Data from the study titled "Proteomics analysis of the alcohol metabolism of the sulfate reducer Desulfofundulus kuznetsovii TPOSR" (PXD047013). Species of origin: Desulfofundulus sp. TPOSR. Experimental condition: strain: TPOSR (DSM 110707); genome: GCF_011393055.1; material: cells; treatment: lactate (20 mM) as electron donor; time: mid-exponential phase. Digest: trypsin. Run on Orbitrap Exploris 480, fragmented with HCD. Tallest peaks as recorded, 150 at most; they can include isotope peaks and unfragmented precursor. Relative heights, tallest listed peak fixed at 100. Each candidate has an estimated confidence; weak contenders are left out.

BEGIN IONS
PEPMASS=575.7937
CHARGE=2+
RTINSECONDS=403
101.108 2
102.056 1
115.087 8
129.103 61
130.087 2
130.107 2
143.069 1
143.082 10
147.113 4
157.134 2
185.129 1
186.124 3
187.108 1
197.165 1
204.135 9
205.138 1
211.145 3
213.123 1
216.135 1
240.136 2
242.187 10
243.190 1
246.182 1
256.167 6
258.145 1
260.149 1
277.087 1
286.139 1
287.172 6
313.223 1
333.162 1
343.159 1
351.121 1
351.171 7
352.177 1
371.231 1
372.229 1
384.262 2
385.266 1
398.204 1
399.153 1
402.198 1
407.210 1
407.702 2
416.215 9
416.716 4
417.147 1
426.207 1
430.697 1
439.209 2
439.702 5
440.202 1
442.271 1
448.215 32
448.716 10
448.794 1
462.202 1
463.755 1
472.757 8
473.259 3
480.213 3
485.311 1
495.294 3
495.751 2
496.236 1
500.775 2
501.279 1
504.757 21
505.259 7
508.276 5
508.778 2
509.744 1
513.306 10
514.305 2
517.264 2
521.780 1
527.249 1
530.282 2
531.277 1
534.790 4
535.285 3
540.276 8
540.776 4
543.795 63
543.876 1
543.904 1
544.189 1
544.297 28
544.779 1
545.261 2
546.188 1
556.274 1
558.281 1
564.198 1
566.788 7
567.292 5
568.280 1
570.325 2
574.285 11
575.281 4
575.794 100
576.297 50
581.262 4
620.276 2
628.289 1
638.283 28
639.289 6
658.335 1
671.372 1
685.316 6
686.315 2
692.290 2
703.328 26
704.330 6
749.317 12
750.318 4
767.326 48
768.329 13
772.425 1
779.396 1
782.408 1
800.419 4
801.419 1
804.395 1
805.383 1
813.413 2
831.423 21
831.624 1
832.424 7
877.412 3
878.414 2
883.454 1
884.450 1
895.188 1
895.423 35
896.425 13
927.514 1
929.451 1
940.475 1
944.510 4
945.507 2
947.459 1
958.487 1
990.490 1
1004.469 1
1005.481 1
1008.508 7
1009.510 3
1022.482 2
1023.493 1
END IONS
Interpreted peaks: 147.113 -> y1 +K; 204.135 -> y2 +G; 351.171 -> y3 +M[Oxidation]; 480.213 -> y4 +E; 581.262 -> y5 +T; 638.283 -> y6 +G; 767.326 -> y7 +E; 895.423 -> y8 +K; 448.215 -> y8^2; 1008.508 -> y9 +I; 504.757 -> y9^2; 540.276 -> y10^2 +A; 143.082 -> b2 +AA; 256.167 -> b3 +I; 384.262 -> b4 +K; 513.306 -> b5 +E; 570.325 -> b6 +G; 671.372 -> b7 +T; 800.419 -> b8 +E; 947.459 -> b9 +M[Oxidation]; 1004.469 -> b10 +G; 129.103 -> y1-H2O; 130.087 -> y1-NH3; 186.124 -> y2-H2O; 187.108 -> y2-NH3; 287.172 -> y3-CH4SO; 333.162 -> y3-H2O; 416.215 -> y4-CH4SO; 462.202 -> y4-H2O; 517.264 -> y5-CH4SO; 574.285 -> y6-CH4SO; 620.276 -> y6-H2O; 703.328 -> y7-CH4SO; 749.317 -> y7-H2O; 831.423 -> y8-CH4SO; 877.412 -> y8-H2O; 439.209 -> y8-H2O^2; 439.702 -> y8-NH3^2; 944.510 -> y9-CH4SO; 990.490 -> y9-H2O; 472.757 -> y9-CH4SO^2; 495.751 -> y9-H2O^2; 508.276 -> y10-CH4SO^2; 495.294 -> b5-H2O; 782.408 -> b8-H2O; 883.454 -> b9-CH4SO; 929.451 -> b9-H2O; 940.475 -> b10-CH4SO; 115.087 -> a2; 485.311 -> a5; 772.425 -> a8; 543.795 -> parent-CH4SO^2; 566.788 -> parent-H2O^2; 575.794 -> parent^2; 157.134 -> int AI-CO; 185.129 -> int AI; 240.136 -> int KE-H2O; 242.187 -> int IK; 258.145 -> int KE; 277.087 -> int EM[Oxidation]; 313.223 -> int AIK; 371.231 -> int IKE; 442.271 -> int AIKE; 101.108 -> imm K; 102.056 -> imm E; 130.107 -> y1-H2O M+1; 205.138 -> y2 M+1; 243.190 -> int IK M+1; 352.177 -> y3 M+1; 385.266 -> b4 M+1; 440.202 -> y8-NH3^2 M+1; 448.716 -> y8^2 M+1; 473.259 -> y9-CH4SO^2 M+1; 505.259 -> y9^2 M+1; 508.778 -> y10-CH4SO^2 M+1; 514.305 -> b5 M+1; 540.776 -> y10^2 M+1; 567.292 -> parent-H2O^2 M+1; 576.297 -> parent^2 M+1; 639.289 -> y6 M+1; 704.330 -> y7-CH4SO M+1; 750.318 -> y7-H2O M+1; 768.329 -> y7 M+1; 801.419 -> b8 M+1; 832.424 -> y8-CH4SO M+1; 878.414 -> y8-H2O M+1; 884.450 -> b9-CH4SO M+1; 896.425 -> y8 M+1; 945.507 -> y9-CH4SO M+1; 1005.481 -> b10 M+1; 1009.510 -> y9 M+1
Candidates, best first:
* AAIKEGTEM[Oxidation]GK	99%
Monoisotopic mass: 1149.5700 Da | Precursor error: +2.5 ppm | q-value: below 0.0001 | Measured neutral mass: 1149.573 Da | Order not shown by the fragments: none